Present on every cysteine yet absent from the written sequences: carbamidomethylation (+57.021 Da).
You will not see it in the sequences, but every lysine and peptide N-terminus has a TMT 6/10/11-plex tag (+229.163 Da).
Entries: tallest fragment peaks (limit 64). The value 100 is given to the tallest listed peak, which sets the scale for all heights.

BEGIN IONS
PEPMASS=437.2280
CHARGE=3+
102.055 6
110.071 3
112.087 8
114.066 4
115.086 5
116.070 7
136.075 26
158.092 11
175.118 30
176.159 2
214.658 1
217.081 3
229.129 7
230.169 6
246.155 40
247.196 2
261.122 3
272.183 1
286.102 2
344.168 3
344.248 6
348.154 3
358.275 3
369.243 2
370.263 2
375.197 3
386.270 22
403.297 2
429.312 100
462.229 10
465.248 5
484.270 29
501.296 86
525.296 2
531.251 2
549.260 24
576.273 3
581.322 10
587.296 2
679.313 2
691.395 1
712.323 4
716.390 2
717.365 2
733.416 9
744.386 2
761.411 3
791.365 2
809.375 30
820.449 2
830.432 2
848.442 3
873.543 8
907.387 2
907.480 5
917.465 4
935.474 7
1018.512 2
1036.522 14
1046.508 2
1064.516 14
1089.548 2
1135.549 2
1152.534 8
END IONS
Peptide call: RDPYSSEAR, confident, 99%
Modifications: only the fixed ones
Elemental formula: C52[13C]4H89N16[15N]O19
Bonds covered: 8 of 8
Organism: Nematostella vectensis
Observed mass: 1308.662 Da
Marked peaks:
501.296 → b2
246.155 → y2
175.118 → y1
809.375 → y7
484.270 → b2-NH3
136.075 → immonium Y
549.260 → y5
386.270 → b1
1064.516 → b7
1036.522 → a7
158.092 → y1-NH3
462.229 → y4
581.322 → b3-NH3
733.416 → a4
112.087 → immonium R-NH3
229.129 → y2-NH3
935.474 → b6
230.169 → cleaved tag
102.055 → immonium E
907.480 → a6
712.323 → y6
917.465 → b6-H2O
375.197 → y3
848.442 → b5
358.275 → a1
761.411 → b4
261.122 → internal PY
348.154 → y6-NH3(2+)
217.081 → internal SE
820.449 → a5
791.365 → y7-H2O
1135.549 → b8
744.386 → b4-NH3
1046.508 → b7-H2O
830.432 → b5-H2O
531.251 → y5-H2O

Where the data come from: In terms of species, the sample is from Nematostella vectensis. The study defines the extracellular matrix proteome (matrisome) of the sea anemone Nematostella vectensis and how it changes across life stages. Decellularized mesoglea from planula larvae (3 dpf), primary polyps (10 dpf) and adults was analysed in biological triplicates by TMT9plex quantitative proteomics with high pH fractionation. Digest: trypsin. MS used: Q Exactive.